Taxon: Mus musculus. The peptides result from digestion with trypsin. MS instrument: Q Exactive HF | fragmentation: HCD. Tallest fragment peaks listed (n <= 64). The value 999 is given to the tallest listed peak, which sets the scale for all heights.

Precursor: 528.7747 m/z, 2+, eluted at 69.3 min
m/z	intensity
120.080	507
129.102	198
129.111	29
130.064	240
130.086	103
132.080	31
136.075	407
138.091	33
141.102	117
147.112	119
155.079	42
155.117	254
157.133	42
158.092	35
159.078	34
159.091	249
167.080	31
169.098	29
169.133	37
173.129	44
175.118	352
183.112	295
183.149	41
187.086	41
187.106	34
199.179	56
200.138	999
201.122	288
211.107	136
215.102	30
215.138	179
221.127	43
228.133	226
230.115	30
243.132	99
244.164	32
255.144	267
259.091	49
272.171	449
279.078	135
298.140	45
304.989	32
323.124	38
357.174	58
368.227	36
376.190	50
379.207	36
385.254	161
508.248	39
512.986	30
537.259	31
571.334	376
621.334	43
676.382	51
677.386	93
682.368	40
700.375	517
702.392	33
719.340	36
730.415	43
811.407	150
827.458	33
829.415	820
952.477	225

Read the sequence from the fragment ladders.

The precursor has m/z 528.7747 and charge 2+, which gives a neutral mass of 1055.535 Da.

y series | from C-terminus | start H2O + H+ (19.018):
y1 175.118: +156.100 = R
y2 272.171: +97.053 = P
y3 385.254: +113.083 = L/I
y4 571.334: +186.080 = W
y5 700.375: +129.041 = E
y6 829.415: +129.040 = E
Final y -> MH+: 227.13 = a mass that would fit A + R, or L/I + N, or Q + V

In the b series, reading runs from the N-terminus and begins at a proton (1.007):
b2 228.133: +227.126 = a mass that would fit A + R, or L/I + N, or Q + V
b3 357.174: +129.041 = E

Reading, N- to C-terminus: [227.126]EEWLPR (unresolved stretches are given as masses). Any L could be I.

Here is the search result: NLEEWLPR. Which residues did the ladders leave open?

- NL: calculated 227.127, observed 227.126
Calculated mass 1055.540 Da; observed 1055.535 Da.

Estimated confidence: near certain, 99%
Peaks accounted for:
  200.138 a2
  829.415 y6
  700.375 y5
  272.171 y2
  571.334 y4
  175.118 y1
  255.144 y2-NH3
  159.091 imm W
  228.133 b2
  215.138 internal LE-CO
  385.254 y3
  811.407 y6-H2O
  211.107 b2-NH3
  243.132 internal LE
  357.174 b3
  259.091 internal EE
  682.368 y5-H2O
  368.227 y3-NH3
  158.092 y1-NH3